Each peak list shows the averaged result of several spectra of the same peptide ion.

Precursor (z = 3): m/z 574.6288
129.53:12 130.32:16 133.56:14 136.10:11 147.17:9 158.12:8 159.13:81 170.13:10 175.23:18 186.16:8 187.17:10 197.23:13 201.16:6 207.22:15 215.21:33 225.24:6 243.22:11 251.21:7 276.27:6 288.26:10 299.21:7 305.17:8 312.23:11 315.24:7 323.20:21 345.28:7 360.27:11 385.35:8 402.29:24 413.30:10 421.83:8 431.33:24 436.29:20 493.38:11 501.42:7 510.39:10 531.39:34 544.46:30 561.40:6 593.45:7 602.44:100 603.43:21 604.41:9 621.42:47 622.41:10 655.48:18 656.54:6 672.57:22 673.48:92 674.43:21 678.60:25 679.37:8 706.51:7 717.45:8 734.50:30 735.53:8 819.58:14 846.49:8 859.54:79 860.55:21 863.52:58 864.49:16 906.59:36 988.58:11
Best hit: NAHLGQLEWAAENLR 0.99
Modified residues: none
Chemical formula: C75H116N24O23
Theoretical neutral mass: 1720.8645 Da
Cleavages seen: 13 of 14
Assigned peaks: y5 at 602.44, y6 at 673.48, imm(W) at 159.13, y7 at 859.54, b8 at 863.52, b6 at 621.42, y4 at 531.39, b7 at 734.50, y3 at 402.29, y6 iso1 at 674.43, b3 at 323.20, y7 iso1 at 860.55, b4 at 436.29, y6-H2O at 655.48, y1 at 175.23, b8 iso1 at 864.49, b5 at 493.38, y8 at 988.58, b6 iso1 at 622.41, y2 at 288.26, b7 iso1 at 735.53, y3-NH3 at 385.35, b8-NH3 at 846.49, b7-NH3 at 717.45, b3-H2O at 305.17, b2 at 186.16, a6 at 593.45, y6-H2O iso1 at 656.54

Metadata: The sample is from Zea mays. Fragmentation: HCD. Fragment tolerance: 0.5 m/z.